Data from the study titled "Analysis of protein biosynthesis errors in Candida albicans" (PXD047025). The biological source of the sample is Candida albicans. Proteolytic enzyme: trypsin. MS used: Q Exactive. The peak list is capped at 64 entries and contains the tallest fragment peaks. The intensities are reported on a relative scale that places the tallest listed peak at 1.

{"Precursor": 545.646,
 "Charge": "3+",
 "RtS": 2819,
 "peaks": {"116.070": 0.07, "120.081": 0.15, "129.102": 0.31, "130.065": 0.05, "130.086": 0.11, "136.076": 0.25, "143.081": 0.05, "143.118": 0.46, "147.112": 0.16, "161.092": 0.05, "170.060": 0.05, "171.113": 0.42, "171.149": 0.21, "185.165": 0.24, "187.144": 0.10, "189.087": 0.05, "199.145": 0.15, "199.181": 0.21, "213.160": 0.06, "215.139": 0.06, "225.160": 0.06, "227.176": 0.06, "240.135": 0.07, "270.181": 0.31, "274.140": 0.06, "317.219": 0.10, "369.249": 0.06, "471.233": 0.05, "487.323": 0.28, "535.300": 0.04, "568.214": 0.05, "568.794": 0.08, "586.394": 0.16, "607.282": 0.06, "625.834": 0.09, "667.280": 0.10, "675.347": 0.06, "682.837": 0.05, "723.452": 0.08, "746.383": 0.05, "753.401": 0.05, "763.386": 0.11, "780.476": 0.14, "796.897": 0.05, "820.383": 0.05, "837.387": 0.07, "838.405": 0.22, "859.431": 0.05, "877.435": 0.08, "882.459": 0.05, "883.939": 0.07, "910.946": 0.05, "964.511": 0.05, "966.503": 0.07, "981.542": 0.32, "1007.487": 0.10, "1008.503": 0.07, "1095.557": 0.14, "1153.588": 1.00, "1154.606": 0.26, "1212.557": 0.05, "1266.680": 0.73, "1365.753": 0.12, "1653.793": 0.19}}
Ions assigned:
147.11  y1 +K
317.22  y3 +GI
487.32  y5 +GL
586.39  y6 +V
723.45  y7 +H
780.48  y8 +G
981.54  y10 +SN
1153.59  y12 +GD
1266.68  y13 +I
1365.75  y14 +V
171.11  b2 +AV
270.18  b3 +V
369.25  b4 +V
129.10  y1-H2O
130.09  y1-NH3
964.51  y10-NH3
568.79  y12-NH3++
143.12  a2
171.15  internal VV-CO
185.17  internal VI-CO
199.15  internal VV
213.16  internal VI
Possible sequences: {"AVVVIGDSNGHVGLGIK": 0.99}
Chemical formula: C72H123N21O22
Monoisotopic mass: 1633.9152 Da
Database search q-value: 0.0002
Protein: Small ribosomal subunit protein uS5 (RPS21, Q5A900)
Location: 95-111
Species: Candida albicans
Precursor neutral mass: 1633.916 Da
Residues the ladder does not order: A1-V2, G6-D7, S8-N9, G13-L14, G15-I16